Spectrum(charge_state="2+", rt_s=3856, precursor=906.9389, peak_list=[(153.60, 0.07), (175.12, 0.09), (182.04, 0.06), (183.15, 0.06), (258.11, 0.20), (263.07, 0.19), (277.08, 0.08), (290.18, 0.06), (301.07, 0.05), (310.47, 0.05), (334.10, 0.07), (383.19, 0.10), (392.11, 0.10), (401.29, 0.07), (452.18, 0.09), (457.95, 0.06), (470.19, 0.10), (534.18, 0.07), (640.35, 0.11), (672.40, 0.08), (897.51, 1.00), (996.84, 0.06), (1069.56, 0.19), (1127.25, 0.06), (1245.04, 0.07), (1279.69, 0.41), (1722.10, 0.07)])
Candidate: AADM[Oxidation]EPIGDPQAAELLR
Probability: 90%
PTMs: oxidation on M4 | Calculated mass: 1811.8724 Da | Matched intensity: 79% | Backbone bonds with an ion: 7 of 16 | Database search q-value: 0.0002 | Species: Nitrospira moscoviensis | Precursor neutral mass: 1811.863 Da | Stretches of unproven order: A1-D3, M4-E5, P6-I7, G8-D9, P10-Q11, A12-E14
Fragment ions: y(1) at 175.12 | y(3) at 401.29 | y(6) at 672.40 | y(8) at 897.51 | y(10) at 1069.56 | y(12) at 1279.69 | y(12)^2+ at 640.35 | b(3) at 258.11 | b(5) at 534.18 | b(5)-CH4SO at 470.19 | int. DM[Oxidation] at 263.07 | int. M[Oxidation]E at 277.08 | int. ADM[Oxidation] at 334.10 | int. PIGD at 383.19 | int. DM[Oxidation]E at 392.11

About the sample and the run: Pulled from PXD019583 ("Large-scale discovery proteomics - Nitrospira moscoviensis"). In terms of species, the sample is from Nitrospira moscoviensis. Recorded for this sample: run type: fraction series; strain: M-1; genome: NZ_CP011801.1; material: cells; medium: NOB mineral salts medium with nitrite; setting: membrane bioreactor, steady state; extract: soluble protein fraction, high pH reversed-phase fractionated; fraction: high pH fraction 2. Protease used: trypsin. Instrument: Q Exactive.